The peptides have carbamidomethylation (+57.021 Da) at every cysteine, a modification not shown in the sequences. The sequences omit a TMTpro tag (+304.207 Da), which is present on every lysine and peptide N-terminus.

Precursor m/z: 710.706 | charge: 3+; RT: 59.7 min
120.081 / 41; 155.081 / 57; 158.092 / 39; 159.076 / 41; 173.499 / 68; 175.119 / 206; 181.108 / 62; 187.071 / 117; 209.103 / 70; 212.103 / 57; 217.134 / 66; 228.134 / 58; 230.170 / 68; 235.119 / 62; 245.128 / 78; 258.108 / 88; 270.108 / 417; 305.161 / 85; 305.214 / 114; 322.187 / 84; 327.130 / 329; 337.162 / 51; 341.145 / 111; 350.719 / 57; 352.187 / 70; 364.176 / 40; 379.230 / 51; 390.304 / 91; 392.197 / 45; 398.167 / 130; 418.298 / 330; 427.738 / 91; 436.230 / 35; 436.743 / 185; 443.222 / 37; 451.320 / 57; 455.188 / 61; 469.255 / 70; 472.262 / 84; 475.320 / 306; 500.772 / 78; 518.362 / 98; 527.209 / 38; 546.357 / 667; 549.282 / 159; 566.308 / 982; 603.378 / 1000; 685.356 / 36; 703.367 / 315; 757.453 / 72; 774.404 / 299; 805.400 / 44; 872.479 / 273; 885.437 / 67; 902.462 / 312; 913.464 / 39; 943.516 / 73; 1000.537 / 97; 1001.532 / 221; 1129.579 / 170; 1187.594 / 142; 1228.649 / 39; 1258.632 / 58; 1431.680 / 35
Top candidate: LGAGPGDAGEVQAHPFFR - 99%
Elemental formula: C90[13C]7H145N25[15N]2O27 | Bond coverage: 16 of 17 | Order not fixed by the main ion series: P5-G6
Peak assignments: 603.378 -> b4, 566.308 -> y4, 546.357 -> b3, 270.108 -> internal PGD, 418.298 -> b1, 327.130 -> internal GPGD, 703.367 -> y5, 902.462 -> y7, 475.320 -> b2, 774.404 -> y6, 872.479 -> b7, 1001.532 -> y8, 175.119 -> y1, 1129.579 -> b10, 549.282 -> y4-17, 1187.594 -> y10, 398.167 -> internal PGDAG, 187.071 -> internal DA, 305.214 -> whole tag, 341.145 -> internal PGDA, 518.362 -> a3, 1000.537 -> b9, 390.304 -> a1, 258.108 -> internal AGE, 305.161 -> y2-17, 322.187 -> y2, 245.128 -> internal PF, 943.516 -> b8, 757.453 -> b6, 352.187 -> y5^2, 469.255 -> y3, 209.103 -> internal AH, 885.437 -> y7-17, 217.134 -> internal PF-28, 181.108 -> internal AH-28, 235.119 -> internal HP, 228.134 -> internal VQ, 1258.632 -> y11, 155.081 -> internal GP, 212.103 -> internal GPG, 337.162 -> internal QAH, 392.197 -> internal PFF, 159.076 -> internal DA-28, 120.081 -> immonium F, 158.092 -> y1-17, 1228.649 -> b11, 527.209 -> internal PGDAGE, 443.222 -> y7-17^2, 436.230 -> internal VQAH

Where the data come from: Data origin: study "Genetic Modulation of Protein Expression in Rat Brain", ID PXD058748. Sampled organism(s): Rattus norvegicus. Conditions of this sample: material: whole brain. Enzyme used for proteolysis: trypsin. Which instrument and fragmentation? Orbitrap Fusion and HCD.